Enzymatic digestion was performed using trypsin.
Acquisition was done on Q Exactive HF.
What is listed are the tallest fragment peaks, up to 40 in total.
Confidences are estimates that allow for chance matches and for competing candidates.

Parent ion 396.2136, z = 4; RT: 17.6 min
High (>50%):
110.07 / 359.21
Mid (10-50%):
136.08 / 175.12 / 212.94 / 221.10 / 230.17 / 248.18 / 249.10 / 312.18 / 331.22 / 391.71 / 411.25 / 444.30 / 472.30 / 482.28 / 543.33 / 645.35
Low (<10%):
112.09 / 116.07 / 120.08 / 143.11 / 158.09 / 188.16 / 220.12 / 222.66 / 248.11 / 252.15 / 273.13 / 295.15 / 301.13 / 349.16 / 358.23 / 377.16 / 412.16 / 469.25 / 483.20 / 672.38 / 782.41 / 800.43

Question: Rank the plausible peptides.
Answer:
#1 (+229.16)-ELAEQHYAVHR, 0.99

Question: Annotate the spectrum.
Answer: {"110.07": "immonium H", "112.09": "immonium R-NH3", "136.08": "immonium Y", "158.09": "y1-NH3", "175.12": "y1", "230.17": "whole tag", "273.13": "internal-HY-CO", "295.15": "y2-NH3", "301.13": "internal-HY", "312.18": "y2", "331.22": "a1", "359.21": "b1", "391.71": "y6 2+", "411.25": "y3", "444.30": "a2", "469.25": "b6 2+", "472.30": "b2", "482.28": "y4", "543.33": "b3", "645.35": "y5", "672.38": "b4", "782.41": "y6", "800.43": "b5"}

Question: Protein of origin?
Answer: Nucleoside diphosphate kinase (ndk, P50590), residues 43 to 53.